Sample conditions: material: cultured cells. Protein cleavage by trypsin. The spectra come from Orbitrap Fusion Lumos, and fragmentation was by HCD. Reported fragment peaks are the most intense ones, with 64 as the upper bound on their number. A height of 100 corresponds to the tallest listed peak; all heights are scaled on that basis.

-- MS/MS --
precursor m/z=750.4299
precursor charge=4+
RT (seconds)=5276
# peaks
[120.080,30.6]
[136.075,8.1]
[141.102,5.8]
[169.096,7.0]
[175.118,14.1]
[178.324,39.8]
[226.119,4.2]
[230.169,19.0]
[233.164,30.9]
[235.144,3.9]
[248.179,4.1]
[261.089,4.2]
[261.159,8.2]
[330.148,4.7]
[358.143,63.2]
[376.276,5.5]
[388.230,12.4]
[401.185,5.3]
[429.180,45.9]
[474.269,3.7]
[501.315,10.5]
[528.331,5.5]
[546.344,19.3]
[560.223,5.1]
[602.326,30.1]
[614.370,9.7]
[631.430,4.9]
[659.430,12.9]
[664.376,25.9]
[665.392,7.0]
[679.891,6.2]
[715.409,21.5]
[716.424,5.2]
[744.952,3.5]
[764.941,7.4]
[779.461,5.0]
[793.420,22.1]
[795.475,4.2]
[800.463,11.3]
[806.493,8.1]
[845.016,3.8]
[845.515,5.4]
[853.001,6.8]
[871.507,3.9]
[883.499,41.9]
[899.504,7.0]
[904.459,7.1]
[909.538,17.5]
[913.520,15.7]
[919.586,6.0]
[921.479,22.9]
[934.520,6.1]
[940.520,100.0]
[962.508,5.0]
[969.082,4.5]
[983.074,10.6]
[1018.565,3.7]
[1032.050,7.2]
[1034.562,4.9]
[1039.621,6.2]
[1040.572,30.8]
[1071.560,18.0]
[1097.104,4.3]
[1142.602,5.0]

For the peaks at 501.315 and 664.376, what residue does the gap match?
Observed 163.061, residue mass 163.063, matched to tyrosine (Y).

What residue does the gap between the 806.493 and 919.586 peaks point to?
Delta = 113.093; match: leucine or isoleucine (L/I) (residue mass 113.084).

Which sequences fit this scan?
FISTK(tmt)LPDK(tmt)TVEFLQEYIVNR
Probability correct: 0.99

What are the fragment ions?
mz,ion
120.080,Imm-F
136.075,Imm-Y
175.118,y1
230.169,cleaved tag
233.164,a2
261.159,b2
388.230,y3
501.315,y4
528.331,int STK(tmt)-H2O
546.344,int STK(tmt)
659.430,int ISTK(tmt)
664.376,y5
744.952,b9²⁺
793.420,y6
795.475,b10²⁺
806.493,b5
845.016,b11²⁺
845.515,b11²⁺ 13C
899.504,int PDK(tmt)TVE
904.459,y7-NH3
909.538,b12²⁺
913.520,y19³⁺
919.586,b6
921.479,y7
934.520,y13²⁺
983.074,b13²⁺
1032.050,y15-NH3²⁺
1034.562,y8
1039.621,b14²⁺
1040.572,y15²⁺
1097.104,y16²⁺

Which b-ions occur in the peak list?
b2, b5, b6, b9, b10, b11, b12, b13 and b14.

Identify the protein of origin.
A-kinase anchor protein 8 (AKAP8, O43823), residues 420 to 440.